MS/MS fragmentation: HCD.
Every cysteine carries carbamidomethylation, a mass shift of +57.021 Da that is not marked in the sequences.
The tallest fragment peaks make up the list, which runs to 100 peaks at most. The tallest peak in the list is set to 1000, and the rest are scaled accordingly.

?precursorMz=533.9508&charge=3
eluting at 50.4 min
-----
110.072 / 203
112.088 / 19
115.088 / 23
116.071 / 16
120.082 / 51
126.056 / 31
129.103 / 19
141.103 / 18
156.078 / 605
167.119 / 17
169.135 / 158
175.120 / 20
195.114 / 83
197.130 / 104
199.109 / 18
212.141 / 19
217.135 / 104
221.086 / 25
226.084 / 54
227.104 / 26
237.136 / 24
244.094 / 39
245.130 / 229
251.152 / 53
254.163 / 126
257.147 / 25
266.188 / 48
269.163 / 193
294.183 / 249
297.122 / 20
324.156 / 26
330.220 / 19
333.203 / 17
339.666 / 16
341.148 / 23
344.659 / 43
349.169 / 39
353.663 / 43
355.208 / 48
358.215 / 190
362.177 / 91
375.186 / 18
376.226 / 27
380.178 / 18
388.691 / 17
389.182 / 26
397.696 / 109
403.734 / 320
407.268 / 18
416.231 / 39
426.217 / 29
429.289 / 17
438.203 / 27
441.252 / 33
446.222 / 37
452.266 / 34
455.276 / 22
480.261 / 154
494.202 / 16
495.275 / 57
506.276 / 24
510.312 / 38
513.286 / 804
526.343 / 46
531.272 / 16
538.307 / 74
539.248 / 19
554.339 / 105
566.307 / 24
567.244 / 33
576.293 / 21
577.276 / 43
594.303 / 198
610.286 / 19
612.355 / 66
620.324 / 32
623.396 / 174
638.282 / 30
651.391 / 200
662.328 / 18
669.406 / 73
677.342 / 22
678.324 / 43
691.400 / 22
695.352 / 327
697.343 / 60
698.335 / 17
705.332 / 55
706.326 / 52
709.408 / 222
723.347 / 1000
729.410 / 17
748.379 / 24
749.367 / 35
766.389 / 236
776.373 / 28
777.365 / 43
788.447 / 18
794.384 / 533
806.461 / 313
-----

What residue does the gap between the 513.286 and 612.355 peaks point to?
Gap: 99.069 | Match: valine (V) | Residue mass: 99.068

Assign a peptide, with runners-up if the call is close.
RPPENEAPPVPFLH - firm

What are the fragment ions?
mz,ion
723.347,b6
513.286,y4
156.078,y1
794.384,b7
695.352,a6
403.734,y7++
806.461,y7
294.183,internal PPV
766.389,a7
245.130,internal PF
709.408,y6
110.072,immonium H
651.391,internal PPVPFL
594.303,b5
269.163,y2
358.215,internal PFL
169.135,internal PV-CO
480.261,b4
254.163,b2
397.696,b7++
554.339,internal PVPFL
217.135,internal PF-CO
197.130,internal PV
362.177,b6++
195.114,internal PP
538.307,internal PPVPF
612.355,y5
495.275,y4-H2O
705.332,b6-H2O
226.084,internal EN-H2O
251.152,y2-H2O
706.326,b6-NH3
120.082,immonium F
355.208,y6++
777.365,b7-NH3
353.663,b6-NH3++
577.276,b5-NH3
416.231,y3
244.094,internal EN
446.222,b8++
452.266,a4
441.252,internal PVPF
567.244,internal PPENE
638.282,internal PPENEA
776.373,b7-H2O
438.203,internal PPEN
389.182,b7-NH3++
227.104,internal PE
324.156,internal PPE
257.147,y4++
566.307,a5
237.136,b2-NH3
341.148,internal PEN
576.293,b5-H2O
112.088,immonium R-NH3
199.109,internal PE-CO
388.691,b7-H2O++
167.119,internal PP-CO
333.203,b3-H2O

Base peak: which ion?
At m/z 723.347 the ion is b6, which denotes the first 6 residues (RPPENE), charge 1+.